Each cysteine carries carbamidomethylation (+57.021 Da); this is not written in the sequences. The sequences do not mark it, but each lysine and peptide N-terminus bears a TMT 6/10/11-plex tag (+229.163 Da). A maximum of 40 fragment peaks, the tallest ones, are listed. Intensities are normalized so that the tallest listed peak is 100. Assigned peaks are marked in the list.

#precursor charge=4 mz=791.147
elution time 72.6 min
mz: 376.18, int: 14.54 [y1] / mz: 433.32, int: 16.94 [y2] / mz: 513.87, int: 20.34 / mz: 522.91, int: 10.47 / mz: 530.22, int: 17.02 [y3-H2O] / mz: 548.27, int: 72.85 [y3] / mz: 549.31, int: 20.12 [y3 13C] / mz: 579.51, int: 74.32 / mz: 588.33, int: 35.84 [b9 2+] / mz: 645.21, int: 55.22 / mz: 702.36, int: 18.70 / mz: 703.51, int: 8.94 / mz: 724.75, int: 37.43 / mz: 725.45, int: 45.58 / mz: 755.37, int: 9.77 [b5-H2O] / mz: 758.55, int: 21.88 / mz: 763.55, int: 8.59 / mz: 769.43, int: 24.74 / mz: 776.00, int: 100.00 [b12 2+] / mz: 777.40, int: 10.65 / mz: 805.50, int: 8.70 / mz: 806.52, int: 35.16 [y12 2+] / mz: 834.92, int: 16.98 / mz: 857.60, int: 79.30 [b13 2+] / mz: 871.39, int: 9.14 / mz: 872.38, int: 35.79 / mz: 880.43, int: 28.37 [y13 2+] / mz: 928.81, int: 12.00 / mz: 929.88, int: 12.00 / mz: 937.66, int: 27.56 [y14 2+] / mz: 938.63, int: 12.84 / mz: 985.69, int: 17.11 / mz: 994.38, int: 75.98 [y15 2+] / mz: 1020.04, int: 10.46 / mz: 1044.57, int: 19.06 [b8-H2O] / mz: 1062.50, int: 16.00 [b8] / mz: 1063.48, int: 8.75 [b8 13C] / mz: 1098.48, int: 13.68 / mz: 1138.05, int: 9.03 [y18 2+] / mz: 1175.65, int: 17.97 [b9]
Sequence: LMSDPDSSIIDFYPEDFAIDLN[+0.9840]GK
Probability correct: 90%
PTMs: deamidation on N22
Molecular formula: C137[13C]8H219N27[15N]2O47S
Monoisotopic mass: 3160.5568 Da
Share of listed intensity explained: 55%
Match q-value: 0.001
Species: Homo sapiens
Observed mass: 3160.559 Da
Order taken from the database: L1-D6, P14-L21

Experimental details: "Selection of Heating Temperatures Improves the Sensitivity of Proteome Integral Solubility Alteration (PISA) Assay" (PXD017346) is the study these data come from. Sample: Homo sapiens. Conditions of this sample: material: cell line lysate. The proteins underwent trypsin digestion. Instrument and fragmentation method: Orbitrap Fusion, CID. Fragments were measured at unit resolution, so match them within 0.5 m/z.